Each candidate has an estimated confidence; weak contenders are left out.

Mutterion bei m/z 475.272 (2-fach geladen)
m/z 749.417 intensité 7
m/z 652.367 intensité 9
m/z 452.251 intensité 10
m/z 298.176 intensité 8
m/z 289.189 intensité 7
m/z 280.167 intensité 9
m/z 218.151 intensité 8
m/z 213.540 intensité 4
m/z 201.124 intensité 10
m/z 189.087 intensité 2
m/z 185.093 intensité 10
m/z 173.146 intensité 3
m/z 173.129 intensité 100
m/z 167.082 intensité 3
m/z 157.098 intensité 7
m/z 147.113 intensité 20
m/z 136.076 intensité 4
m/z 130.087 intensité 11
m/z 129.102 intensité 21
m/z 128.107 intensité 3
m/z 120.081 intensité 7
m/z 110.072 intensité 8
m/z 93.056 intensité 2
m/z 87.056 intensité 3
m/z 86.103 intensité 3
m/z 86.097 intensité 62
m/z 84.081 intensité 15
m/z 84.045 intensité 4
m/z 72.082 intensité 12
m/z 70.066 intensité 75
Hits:
1. SLPSLYAAK, 99%
Chemical formula: C44H72N10O13 | Monoisotopic mass: 948.5280 Da | Measured neutral mass: 948.529 Da | Order taken from the database: S1-L2, S4-L5
What each peak is:
70.07 P immonium
84.08 K-NH3 immonium
86.10 L/I immonium
129.10 y1-H2O
130.09 y1-NH3
136.08 Y immonium
147.11 y1
157.10 internal PS-CO
167.08 internal PS-H2O
173.13 a2
185.09 internal PS
201.12 b2
218.15 y2
280.17 b3-H2O
289.19 y3
298.18 b3
452.25 y4
652.37 y6
749.42 y7

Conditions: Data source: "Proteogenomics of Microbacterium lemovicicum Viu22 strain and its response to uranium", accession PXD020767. Sampled organism(s): Microbacterium sp. LEw-1055. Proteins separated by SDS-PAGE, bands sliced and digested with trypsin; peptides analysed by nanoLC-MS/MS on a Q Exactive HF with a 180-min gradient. Experimental condition: strain: Viu22. Protein cleavage by trypsin. The instrument in this experiment was Q Exactive HF.